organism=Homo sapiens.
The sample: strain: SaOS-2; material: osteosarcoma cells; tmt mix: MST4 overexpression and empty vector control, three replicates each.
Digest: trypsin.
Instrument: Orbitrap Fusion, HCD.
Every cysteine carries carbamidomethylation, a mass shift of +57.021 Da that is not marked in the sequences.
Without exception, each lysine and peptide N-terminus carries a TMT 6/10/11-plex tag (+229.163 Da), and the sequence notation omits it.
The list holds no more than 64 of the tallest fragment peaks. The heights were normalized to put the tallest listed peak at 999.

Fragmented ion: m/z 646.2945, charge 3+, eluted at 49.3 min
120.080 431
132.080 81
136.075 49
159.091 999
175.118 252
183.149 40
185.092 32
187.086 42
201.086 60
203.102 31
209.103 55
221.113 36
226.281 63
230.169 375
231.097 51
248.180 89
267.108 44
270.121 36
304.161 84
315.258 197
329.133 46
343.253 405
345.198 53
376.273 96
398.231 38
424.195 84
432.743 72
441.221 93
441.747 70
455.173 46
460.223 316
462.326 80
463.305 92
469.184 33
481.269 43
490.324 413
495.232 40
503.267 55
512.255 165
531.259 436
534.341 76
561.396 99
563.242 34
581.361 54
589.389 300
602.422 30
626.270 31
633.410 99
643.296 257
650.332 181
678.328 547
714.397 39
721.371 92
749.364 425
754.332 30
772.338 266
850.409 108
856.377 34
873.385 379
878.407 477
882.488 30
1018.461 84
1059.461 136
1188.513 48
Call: DDAFAEWTEMAHER (99%)
PTMs: only the fixed ones
Molecular formula: C81[13C]4H122N21[15N]O28S
Precursor error: -0.4 ppm
Backbone bonds with an ion: 13 of 13
From protein: Protein wntless homolog (WLS, Q5T9L3)
Protein positions: 142-155
Annotated peaks:
- 120.080: Imm-F
- 159.091: Imm-W
- 175.118: y1
- 201.086: int. AE
- 203.102: int. TE-CO
- 209.103: int. AH
- 221.113: y3 2+
- 230.169: intact tag
- 231.097: int. TE
- 267.108: int. HE
- 304.161: y2
- 345.198: b1
- 424.195: y3-NH3
- 441.221: y3
- 460.223: b2
- 469.184: int. EMAH
- 495.232: y4-NH3
- 503.267: a3
- 512.255: y4
- 531.259: b3
- 626.270: y5-NH3
- 643.296: y5
- 650.332: a4
- 678.328: b4
- 721.371: a5
- 749.364: b5
- 754.332: y6-H2O
- 772.338: y6
- 850.409: a6
- 873.385: y7
- 878.407: b6
- 1059.461: y8
- 1188.513: y9